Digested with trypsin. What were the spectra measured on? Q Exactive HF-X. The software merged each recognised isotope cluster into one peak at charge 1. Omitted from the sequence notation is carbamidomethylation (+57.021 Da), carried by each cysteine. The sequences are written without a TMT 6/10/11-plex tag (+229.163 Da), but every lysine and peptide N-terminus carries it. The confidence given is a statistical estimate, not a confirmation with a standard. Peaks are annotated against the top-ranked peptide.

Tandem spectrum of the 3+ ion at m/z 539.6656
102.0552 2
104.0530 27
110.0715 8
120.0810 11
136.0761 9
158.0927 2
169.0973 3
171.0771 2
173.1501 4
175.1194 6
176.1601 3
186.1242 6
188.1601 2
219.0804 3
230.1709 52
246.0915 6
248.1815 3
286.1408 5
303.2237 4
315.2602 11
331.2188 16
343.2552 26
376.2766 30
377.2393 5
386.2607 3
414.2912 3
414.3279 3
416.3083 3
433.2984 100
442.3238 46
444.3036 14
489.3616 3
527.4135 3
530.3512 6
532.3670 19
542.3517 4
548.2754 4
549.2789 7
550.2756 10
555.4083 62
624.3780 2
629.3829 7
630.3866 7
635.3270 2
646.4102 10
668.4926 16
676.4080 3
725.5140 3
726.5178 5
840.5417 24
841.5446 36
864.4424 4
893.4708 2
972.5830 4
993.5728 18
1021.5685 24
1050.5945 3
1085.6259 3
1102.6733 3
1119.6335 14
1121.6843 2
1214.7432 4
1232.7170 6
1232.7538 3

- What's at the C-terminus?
  K = lysine.

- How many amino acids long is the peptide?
  11 amino acid residues.

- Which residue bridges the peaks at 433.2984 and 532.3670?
  That is a gap of 99.0686, so it matches valine (V) (residue mass 99.0684).

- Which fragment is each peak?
  - 376.2766: y1 +K
- 433.2984: y2 +G
- 532.3670: y3 +V
- 646.4102: y4 +N
- 343.2552: b1 +I
- 442.3238: b2 +V
- 555.4083: b3 +L
- 668.4926: b4 +L
- 725.5140: b5 +G
- 840.5417: b6 +D
- 1085.6259: b8 +MN
- 629.3829: y4-17
- 315.2602: a1
- 414.3279: a2
- 527.4135: a3
- 246.0915: internal MN
- 286.1408: internal LGD
- 104.0530: imm. M
- 230.1709: tag ion

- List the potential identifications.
  IVLLGDMNVGK
Confidence: 99%

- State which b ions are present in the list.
  b1, b2, b3, b4, b5, b6 and b8.

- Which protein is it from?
  Ras-related protein Rab-20 (RAB20, Q9NX57), residues 8 to 18.

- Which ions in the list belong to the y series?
  y1, y2, y3 and y4.